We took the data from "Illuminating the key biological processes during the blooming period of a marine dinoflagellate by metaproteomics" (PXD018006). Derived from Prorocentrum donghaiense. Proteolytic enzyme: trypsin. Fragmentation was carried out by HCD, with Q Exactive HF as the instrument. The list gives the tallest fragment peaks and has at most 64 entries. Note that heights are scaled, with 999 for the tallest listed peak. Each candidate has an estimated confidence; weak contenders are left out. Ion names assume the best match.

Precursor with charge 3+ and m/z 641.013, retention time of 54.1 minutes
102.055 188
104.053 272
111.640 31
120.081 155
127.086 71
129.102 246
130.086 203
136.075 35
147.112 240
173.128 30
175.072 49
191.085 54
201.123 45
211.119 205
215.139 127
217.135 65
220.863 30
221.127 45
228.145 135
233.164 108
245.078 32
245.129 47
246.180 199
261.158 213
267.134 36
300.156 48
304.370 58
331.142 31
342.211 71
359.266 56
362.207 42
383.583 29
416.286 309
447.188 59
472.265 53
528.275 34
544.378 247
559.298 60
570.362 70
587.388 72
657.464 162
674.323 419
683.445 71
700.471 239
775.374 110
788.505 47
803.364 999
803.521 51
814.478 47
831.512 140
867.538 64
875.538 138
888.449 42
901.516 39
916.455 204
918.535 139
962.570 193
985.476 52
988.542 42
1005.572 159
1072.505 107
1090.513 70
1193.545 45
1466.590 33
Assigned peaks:
mz,ion
147.112,y1
246.180,y2
359.266,y3
416.286,y4
587.388,y5
700.471,y6
831.512,y7
918.535,y8
1005.572,y9
228.145,b2
472.265,b4
559.298,b5
674.323,b6
803.364,b7
916.455,b8
1090.513,b10
129.102,y1-H2O
130.086,y1-NH3
570.362,y5-NH3
683.445,y6-NH3
814.478,y7-NH3
901.516,y8-NH3
988.542,y9-NH3
211.119,b2-NH3
985.476,b9-H2O
1072.505,b10-H2O
775.374,a7
888.449,a8
173.128,internal-LS-CO
175.072,internal-SS
201.123,internal-LS
217.135,internal-PF-CO
245.078,internal-DE
245.129,internal-PF
342.211,internal-IK(carb)G
447.188,internal-PFSD
102.055,imm E
104.053,imm M
120.081,imm F
Sequences that fit:
  ARPFSDELSSMIK(carb)GLVK: highly likely
Mods: carbamylation on K13
Calculated mass: 1920.0139 Da
Bonds covered: 14 of 16